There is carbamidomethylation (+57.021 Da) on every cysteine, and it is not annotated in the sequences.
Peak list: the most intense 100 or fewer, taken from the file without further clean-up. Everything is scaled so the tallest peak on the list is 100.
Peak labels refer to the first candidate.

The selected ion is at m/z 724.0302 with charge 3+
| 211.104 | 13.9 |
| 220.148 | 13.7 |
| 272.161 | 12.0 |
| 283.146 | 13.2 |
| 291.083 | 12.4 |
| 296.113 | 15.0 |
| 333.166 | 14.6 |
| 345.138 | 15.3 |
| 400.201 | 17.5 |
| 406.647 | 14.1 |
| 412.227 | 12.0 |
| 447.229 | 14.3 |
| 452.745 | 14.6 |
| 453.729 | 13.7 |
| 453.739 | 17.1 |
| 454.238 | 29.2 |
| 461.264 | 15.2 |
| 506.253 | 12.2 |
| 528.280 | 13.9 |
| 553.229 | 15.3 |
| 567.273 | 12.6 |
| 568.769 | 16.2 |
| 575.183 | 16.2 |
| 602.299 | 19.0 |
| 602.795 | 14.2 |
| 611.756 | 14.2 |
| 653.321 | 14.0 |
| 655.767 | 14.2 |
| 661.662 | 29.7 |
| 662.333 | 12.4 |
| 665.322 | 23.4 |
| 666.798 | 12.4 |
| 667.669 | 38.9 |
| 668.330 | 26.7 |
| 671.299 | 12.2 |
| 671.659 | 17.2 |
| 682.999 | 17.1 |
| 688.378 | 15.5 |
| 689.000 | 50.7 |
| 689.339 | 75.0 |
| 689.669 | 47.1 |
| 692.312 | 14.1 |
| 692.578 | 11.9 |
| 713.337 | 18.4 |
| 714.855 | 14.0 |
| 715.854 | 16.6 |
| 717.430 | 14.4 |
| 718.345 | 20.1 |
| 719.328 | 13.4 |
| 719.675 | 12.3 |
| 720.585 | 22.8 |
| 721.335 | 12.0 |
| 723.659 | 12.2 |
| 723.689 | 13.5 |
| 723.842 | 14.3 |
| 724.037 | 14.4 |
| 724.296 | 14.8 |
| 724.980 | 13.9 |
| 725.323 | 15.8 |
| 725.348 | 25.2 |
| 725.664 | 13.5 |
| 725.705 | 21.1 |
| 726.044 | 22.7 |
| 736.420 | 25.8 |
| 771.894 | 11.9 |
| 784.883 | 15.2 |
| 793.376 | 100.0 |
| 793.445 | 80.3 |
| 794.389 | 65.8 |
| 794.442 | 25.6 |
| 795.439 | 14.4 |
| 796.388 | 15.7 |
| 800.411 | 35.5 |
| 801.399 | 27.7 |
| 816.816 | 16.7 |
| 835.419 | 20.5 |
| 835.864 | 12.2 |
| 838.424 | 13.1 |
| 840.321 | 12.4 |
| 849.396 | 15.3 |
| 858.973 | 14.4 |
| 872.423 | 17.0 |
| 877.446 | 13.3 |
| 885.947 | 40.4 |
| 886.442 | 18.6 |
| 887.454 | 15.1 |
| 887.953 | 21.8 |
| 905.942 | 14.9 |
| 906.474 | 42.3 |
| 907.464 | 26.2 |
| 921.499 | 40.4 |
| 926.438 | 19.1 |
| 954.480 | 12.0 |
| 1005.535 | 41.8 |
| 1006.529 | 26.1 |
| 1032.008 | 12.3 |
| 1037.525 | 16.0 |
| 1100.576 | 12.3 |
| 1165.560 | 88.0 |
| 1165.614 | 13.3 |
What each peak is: 793.376 is b7, 1165.560 is y10, 793.445 is y7, 689.339 is b12^2, 906.474 is b8, 1005.535 is b9, 921.499 is y8, 736.420 is y6, 794.442 is y7 iso1, 665.322 is b6, 453.739 is b8^2, 461.264 is y8^2, 333.166 is b6^2, 452.745 is y8-17^2, 724.037 is prec^3, 795.439 is y7 iso2
Proposed sequence: LHDIN[+0.9840]AQLVEDQGFLDTLK (75%)
Observed mass: 2169.069 Da

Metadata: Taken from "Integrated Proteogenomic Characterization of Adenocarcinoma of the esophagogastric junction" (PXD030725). The sample under study is from Homo sapiens. Peptides were generated by digestion with trypsin. Acquisition was done on autoflex.